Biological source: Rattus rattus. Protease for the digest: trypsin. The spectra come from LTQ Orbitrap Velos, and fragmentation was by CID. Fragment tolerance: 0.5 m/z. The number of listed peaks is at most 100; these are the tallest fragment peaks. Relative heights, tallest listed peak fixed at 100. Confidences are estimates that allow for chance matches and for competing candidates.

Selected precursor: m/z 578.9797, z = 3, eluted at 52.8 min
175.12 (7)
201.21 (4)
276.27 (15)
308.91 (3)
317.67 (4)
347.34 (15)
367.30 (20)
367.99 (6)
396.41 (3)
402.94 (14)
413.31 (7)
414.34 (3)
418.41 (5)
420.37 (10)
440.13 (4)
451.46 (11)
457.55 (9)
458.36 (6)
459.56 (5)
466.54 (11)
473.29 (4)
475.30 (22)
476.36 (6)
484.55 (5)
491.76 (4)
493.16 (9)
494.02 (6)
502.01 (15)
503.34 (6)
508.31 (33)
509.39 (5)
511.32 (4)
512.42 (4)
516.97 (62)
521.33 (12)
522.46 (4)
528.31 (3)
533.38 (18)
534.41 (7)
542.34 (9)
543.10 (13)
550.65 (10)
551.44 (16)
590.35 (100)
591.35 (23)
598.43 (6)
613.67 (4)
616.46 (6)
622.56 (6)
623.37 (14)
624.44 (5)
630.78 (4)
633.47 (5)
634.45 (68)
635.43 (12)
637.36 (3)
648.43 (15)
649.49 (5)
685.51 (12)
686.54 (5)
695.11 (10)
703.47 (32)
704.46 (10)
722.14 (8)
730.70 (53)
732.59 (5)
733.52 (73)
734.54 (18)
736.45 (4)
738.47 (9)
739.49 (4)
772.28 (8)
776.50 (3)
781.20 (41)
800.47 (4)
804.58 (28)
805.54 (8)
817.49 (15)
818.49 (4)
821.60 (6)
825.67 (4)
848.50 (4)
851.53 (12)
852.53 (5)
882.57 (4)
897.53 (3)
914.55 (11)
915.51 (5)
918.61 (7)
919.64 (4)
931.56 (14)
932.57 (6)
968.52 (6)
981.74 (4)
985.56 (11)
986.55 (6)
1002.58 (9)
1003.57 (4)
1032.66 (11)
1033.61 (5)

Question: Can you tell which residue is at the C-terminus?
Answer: R, arginine.

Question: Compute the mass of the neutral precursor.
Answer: Evaluating 3 × (m/z − 1.00728) gives 1733.917 Da.

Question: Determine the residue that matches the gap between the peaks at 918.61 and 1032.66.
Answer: Delta = 114.05; match: asparagine (N) (residue mass 114.04).

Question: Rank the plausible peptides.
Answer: (itraq8)-DTLVANNLDQATR
Match confidence: 0.99

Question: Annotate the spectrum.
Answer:
175.12 → y1
276.27 → y2
347.34 → y3
402.94 → b5(2+)
420.37 → b1
466.54 → y8(2+)
475.30 → y4
476.36 → y4 isotope
502.01 → y9(2+)
503.34 → b2-18
516.97 → b7(2+)
521.33 → b2
522.46 → b2 isotope
542.34 → y10-18(2+)
551.44 → y10(2+)
590.35 → y5
591.35 → y5 isotope
616.46 → b3-18
634.45 → b3
635.43 → b3 isotope
695.11 → b10(2+)
703.47 → y6
704.46 → y6 isotope
730.70 → b11(2+)
733.52 → b4
734.54 → b4 isotope
781.20 → b12(2+)
804.58 → b5
805.54 → b5 isotope
817.49 → y7
818.49 → y7 isotope
914.55 → y8-17
915.51 → y8-17 isotope
918.61 → b6
919.64 → b6 isotope
931.56 → y8
932.57 → y8 isotope
985.56 → y9-17
986.55 → y9-17 isotope
1002.58 → y9
1003.57 → y9 isotope
1032.66 → b7
1033.61 → b7 isotope

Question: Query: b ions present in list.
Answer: b1, b2, b3, b4, b5, b6, b7, b10, b11 and b12.

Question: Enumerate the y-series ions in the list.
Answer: y1, y2, y3, y4, y5, y6, y7, y8, y9 and y10.